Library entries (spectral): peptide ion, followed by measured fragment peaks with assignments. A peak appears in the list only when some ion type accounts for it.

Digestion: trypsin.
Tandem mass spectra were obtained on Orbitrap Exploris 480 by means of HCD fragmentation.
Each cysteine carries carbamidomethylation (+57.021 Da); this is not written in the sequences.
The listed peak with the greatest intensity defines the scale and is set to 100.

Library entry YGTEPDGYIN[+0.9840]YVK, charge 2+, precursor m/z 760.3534
	1069.521, 100 "y9"
	136.076, 40 "immonium Y"
	433.172, 28 "b4-H2O"
	524.272, 26 "y4"
	535.264, 23 "y9^2+"
	322.140, 21 "b3"
	304.129, 20 "b3-H2O"
	221.092, 20 "b2"
	147.113, 15 "y1"
	857.441, 15 "y7"
	129.102, 13 "y1-H2O"
	213.087, 12 "internal-PD"
	409.245, 12 "y3"
	231.098, 9 "internal-TE"
	451.185, 9 "b4"
	637.355, 9 "y5"
	972.473, 8 "y8"
	270.108, 8 "internal-PDG"
	246.181, 7 "y2"
	423.190, 6 "a4"
	1051.503, 6 "y9-H2O"
	1356.626, 6 "y12"
	1198.571, 5 "y10"
	130.086, 5 "y1-NH3"
	203.102, 5 "internal-TE-CO"
	1180.549, 5 "y10-H2O"
Assignment confidence: confident, 99%

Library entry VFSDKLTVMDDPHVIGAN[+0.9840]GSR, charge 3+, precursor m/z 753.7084
	504.764, 100 "y10^2+"
	675.342, 50 "y7"
	774.410, 38 "y8"
	1251.592, 32 "b11"
	562.258, 31 "y6"
	319.172, 25 "y3"
	219.149, 22 "a2"
	456.239, 21 "y9^2+"
	120.081, 18 "immonium F"
	1008.511, 17 "y10"
	690.375, 16 "b6"
	785.369, 14 "y15^2+"
	247.143, 13 "b2"
	743.857, 13 "b13^2+ isotope"
	743.357, 13 "b13^2+"
	110.071, 10 "immonium H"
	434.197, 10 "y4"
	334.186, 10 "internal-PHV"
Assignment confidence: confident, 98%

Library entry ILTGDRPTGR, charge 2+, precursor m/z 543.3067
	293.674, 100 "y5^2+"
	842.411, 69 "y8-NH3"
	199.180, 58 "a2"
	227.175, 33 "b2"
	430.237, 31 "y4"
	534.304, 30 "p-H2O^2+"
	175.119, 28 "y1"
	741.362, 20 "y7-NH3"
	955.497, 19 "y9-NH3"
	486.764, 16 "y9^2+"
	656.374, 14 "b6"
	859.430, 14 "y8"
	421.710, 13 "y8-NH3^2+"
	911.493, 12 "b9"
	112.087, 10 "immonium R-NH3"
	586.341, 8 "y5"
	478.250, 6 "y9-NH3^2+"
	569.318, 5 "y5-NH3"
	215.139, 4 "internal-LT"
	187.144, 4 "internal-LT-CO"
Assignment confidence: confident, 99%